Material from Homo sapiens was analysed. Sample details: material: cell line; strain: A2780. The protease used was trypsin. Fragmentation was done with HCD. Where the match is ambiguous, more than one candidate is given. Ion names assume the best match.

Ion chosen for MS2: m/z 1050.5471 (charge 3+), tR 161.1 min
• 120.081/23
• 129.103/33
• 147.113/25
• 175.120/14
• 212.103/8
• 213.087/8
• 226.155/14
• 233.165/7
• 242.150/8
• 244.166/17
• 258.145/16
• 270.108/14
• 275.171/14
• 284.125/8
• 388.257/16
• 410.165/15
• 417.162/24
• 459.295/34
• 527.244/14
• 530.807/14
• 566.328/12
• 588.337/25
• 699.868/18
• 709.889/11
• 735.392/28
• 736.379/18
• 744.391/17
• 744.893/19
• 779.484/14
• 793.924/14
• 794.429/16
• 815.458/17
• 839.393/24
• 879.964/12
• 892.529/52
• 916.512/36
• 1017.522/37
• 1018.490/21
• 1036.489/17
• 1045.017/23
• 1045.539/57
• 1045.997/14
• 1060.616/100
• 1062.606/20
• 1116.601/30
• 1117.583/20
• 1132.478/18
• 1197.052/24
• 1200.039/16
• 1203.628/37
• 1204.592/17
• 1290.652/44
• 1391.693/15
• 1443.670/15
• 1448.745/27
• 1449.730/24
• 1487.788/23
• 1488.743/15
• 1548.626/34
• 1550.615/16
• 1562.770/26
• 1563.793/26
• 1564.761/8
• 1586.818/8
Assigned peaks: y1 +K at 147.113, y2 +Q at 275.171, y3 +L at 388.257, y4 +A at 459.295, y5 +E at 588.337, y7 +NL at 815.458, y8 +T at 916.512, y9 +E at 1045.539, y10 +A at 1116.601, y11 +S at 1203.628, y12 +S at 1290.652, y13 +T at 1391.693, y14 +G at 1448.745, y15 +N at 1562.770, y21++ at 1045.017, b2 +KP at 226.155, b8 at 892.529, b10 +PA at 1060.616, b10++ at 530.807, b15 at 1487.788, b15++ at 744.391, b16++ +V at 793.924, y1-H2O at 129.103, y2-NH3 at 258.145, y21-NH3++ at 1036.489, b14-H2O++ at 699.868, b15-H2O++ at 735.392, int NP at 212.103, int PD at 213.087, int IQ at 242.150, int PDG at 270.108, int APD at 284.125, int PDGSAV at 527.244, int PIQLN at 566.328, b15++ M+1 at 744.893, b16++ M+1 at 794.429
Shortlist: {"KPTPIQLNPAPDGSAVNGTSSAETNLEALQK as its M+1 isotope": "good"}
Bond coverage: 18 of 30
From protein: Dual specificity mitogen-activated protein kinase kinase 1 (MAP2K1, Q02750)
Species: Homo sapiens
Measured neutral mass: 3148.619 Da (M+1 peak)
Residues whose order the peaks leave open: K1-P2, T3-N8, P9-A10, P11-A15, N25-L26